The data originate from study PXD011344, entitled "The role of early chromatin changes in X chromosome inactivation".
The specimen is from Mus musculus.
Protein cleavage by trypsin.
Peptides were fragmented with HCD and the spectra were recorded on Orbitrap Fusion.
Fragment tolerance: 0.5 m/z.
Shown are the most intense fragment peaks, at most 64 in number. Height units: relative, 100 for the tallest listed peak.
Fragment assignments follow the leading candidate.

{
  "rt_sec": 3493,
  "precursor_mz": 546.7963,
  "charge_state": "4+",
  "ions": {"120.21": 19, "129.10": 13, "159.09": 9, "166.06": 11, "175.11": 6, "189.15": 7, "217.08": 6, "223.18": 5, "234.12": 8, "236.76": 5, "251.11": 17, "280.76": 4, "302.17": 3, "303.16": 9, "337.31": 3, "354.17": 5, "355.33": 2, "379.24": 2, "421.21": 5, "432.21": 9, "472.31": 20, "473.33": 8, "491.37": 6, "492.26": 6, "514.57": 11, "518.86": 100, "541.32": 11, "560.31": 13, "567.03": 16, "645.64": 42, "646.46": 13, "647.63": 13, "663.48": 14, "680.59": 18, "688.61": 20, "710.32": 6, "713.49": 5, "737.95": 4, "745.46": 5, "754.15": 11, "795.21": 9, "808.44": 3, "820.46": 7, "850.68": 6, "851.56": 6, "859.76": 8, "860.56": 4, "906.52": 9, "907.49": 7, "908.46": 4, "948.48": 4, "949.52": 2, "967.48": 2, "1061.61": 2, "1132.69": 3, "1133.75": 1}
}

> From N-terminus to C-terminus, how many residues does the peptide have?
Length: 18 residues.

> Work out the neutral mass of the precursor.
With 1.00728 as the proton mass, (m/z − 1.00728) × 4 = 2183.156 Da.

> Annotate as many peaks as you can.
y1+ +R (175.11); y2+ +Q (303.16); y3+ +E (432.21); y4+ +K (560.31); y4++ (280.76); y5++ +L (337.31); y6+ +F (820.46); y7+ +Q (948.48); y8+ +L (1061.61); y9+ +A (1132.69); y9++ (567.03); y11++ +DK (688.61); y12++ +V (737.95); y13++ +N (795.21); y14++ +E (859.76); y16+++ +CL (645.64); b2+ +IH (251.11); b3+ +C (354.17); b4++ +L (234.12); b6+ +EN (710.32); b8-H2O+ (906.52); a2+ (223.18); F immonium (120.21); y7+ iso1 (949.52); y9+ iso1 (1133.75)

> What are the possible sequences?
1) IHCLENVDKALQFLKEQR (very high, 99%)

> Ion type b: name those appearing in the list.
b2, b3, b4 and b6.

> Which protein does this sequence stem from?
Spectrin beta chain, erythrocytic (Sptb, P15508), residues 110 to 127; the same sequence is also encoded elsewhere (other genes: 1).

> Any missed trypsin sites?
n = 2; after K9 and K15.